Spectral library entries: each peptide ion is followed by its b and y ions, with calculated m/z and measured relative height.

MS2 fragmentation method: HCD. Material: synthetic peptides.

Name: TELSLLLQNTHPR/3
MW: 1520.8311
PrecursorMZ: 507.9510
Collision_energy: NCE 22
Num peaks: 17
231.098 38 b2
272.172 6 y2
344.182 6 b3
376.694 2 y6 2+
409.231 2 y3
431.214 1 b4
433.236 7 y7 2+
489.778 12 y8 2+
510.278 1 y4
546.320 11 y9 2+
589.836 40 y10 2+
624.321 4 y5
646.378 100 y11 2+
657.382 5 b6
710.899 6 y12 2+
752.380 3 y6
865.464 2 y7

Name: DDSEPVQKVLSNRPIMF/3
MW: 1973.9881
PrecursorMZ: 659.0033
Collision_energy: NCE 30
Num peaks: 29
166.086 52 y1
231.061 50 b2
297.127 16 y2
318.093 22 b3
447.136 8 b4
450.209 3 b8 2+
489.265 1 y8 2+
507.264 5 y4
544.189 2 b5
643.257 2 b6
663.365 5 y5
666.876 8 y11 2+
716.411 6 y12 2+
734.873 5 b13 2+
764.937 100 y13 2+
771.316 7 b7
777.408 12 y6
829.458 8 y14 2+
839.942 16 b15 2+
864.440 54 y7
872.974 24 y15 2+
899.411 9 b8
905.462 12 b16 2+
930.488 2 y16 2+
977.524 38 y8
998.479 14 b9
1076.592 16 y9
1204.687 9 y10
1332.746 5 y11

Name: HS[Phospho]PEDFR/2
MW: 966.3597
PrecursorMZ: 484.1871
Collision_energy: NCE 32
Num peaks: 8
175.119 13 y1
305.065 35 b2
322.187 100 y2
332.158 1 y5 2+
437.214 5 y3
646.187 15 b5
663.310 54 y5
830.308 3 y6

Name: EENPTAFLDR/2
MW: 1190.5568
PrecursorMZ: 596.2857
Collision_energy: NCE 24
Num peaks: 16
175.119 8 y1
259.092 26 b2
290.146 13 y2
361.695 2 y6 2+
373.135 18 b3
403.230 29 y3
410.222 68 y7 2+
467.243 38 y8 2+
550.298 61 y4
571.236 1 b5
621.336 35 y5
642.273 2 b6
722.383 18 y6
789.341 2 b7
819.436 100 y7
933.479 33 y8

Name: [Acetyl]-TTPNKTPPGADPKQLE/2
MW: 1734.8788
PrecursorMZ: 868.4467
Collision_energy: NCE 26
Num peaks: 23
148.060 3 y1
389.203 7 y3
517.298 3 y4
584.304 4 b5
614.351 100 y5
640.846 2 y12 2+
685.352 49 b6
729.378 13 y6
738.378 22 b14 2+
746.394 25 y14 2+
782.404 3 b7
794.920 12 b15 2+
796.918 8 y15 2+
857.436 3 y8
879.457 2 b8
936.479 1 b9
954.489 6 y9
1007.516 4 b10
1051.542 55 y10
1122.543 63 b11
1152.589 8 y11
1347.690 5 b13
1491.780 2 y14

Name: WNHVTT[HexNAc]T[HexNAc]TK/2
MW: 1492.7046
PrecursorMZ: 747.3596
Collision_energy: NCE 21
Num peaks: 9
301.130 28 b2
438.188 35 b3
537.257 55 b4
597.298 100 y7 2+
638.305 8 b5
856.415 15 y4
957.462 52 y5
1056.531 8 y6
1193.590 22 y7

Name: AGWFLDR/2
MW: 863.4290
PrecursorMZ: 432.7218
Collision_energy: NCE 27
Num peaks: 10
129.066 6 b2
175.119 11 y1
290.146 8 y2
315.145 14 b3
368.692 8 y5 2+
403.230 39 y3
462.214 1 b4
550.298 100 y4
736.378 15 y5
793.399 18 y6

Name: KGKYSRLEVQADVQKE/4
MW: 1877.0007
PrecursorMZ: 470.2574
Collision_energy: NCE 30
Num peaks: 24
148.060 8 y1
186.124 4 b2
252.145 7 y4 2+
276.155 43 y2
309.658 2 y5 2+
314.219 3 b3
321.519 6 b8 3+
354.542 9 b9 3+
397.228 14 b10 3+
404.214 29 y3
417.253 2 b7 2+
420.907 1 b11 3+
459.249 5 b12 3+
481.775 51 b8 2+
503.282 31 y4
531.309 100 b9 2+
595.338 63 b10 2+
618.309 37 y5
630.857 20 b11 2+
688.370 36 b12 2+
689.346 32 y6
737.904 2 b13 2+
962.542 2 b8
1061.610 3 b9

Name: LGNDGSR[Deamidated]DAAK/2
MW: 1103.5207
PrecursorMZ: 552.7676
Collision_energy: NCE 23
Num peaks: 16
147.113 20 y1
171.113 33 b2
218.150 8 y2
285.156 38 b3
289.187 22 y3
400.183 43 b4
404.214 22 y4
410.693 17 y8 2+
467.715 100 y9 2+
496.226 39 y10 2+
561.299 8 y5
648.331 20 y6
705.353 57 y7
820.380 67 y8
934.422 25 y9
991.444 53 y10

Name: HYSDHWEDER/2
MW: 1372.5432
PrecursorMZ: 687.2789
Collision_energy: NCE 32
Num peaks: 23
175.119 20 y1
301.130 66 b2
304.162 100 y2
388.162 4 b3
419.188 6 y3
436.188 5 y6 2+
478.188 1 b7 2+
493.702 2 y7 2+
503.188 20 b4
535.702 2 b8 2+
537.218 4 y8 2+
548.231 8 y4
618.749 25 y9 2+
640.247 7 b5
734.310 18 y5
826.327 5 b6
871.369 52 y6
955.369 4 b7
986.396 9 y7
1070.396 26 b8
1073.428 78 y8
1199.439 2 b9
1236.492 35 y9

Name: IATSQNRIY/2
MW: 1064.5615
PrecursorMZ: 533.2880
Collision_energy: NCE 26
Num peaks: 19
182.081 15 y1
185.128 46 b2
286.176 10 b3
295.165 4 y2
347.188 3 y5 2+
386.209 12 b7 2+
390.704 4 y6 2+
441.227 22 y7 2+
442.751 9 b8 2+
451.266 4 y3
476.746 4 y8 2+
501.267 2 b5
565.309 16 y4
693.368 21 y5
771.411 12 b7
780.400 39 y6
881.448 100 y7
884.495 9 b8
952.485 39 y8

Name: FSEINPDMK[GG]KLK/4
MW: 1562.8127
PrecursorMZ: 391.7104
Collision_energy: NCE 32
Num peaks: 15
147.113 42 y1
235.108 29 b2
260.197 23 y2
325.188 11 y7 3+
364.150 42 b3
381.239 11 y5 2+
388.292 18 y3
438.752 14 y6 2+
477.234 7 b4
487.279 100 y7 2+
544.300 6 y8 2+
630.430 20 y4
761.470 18 y5
876.497 25 y6
973.550 12 y7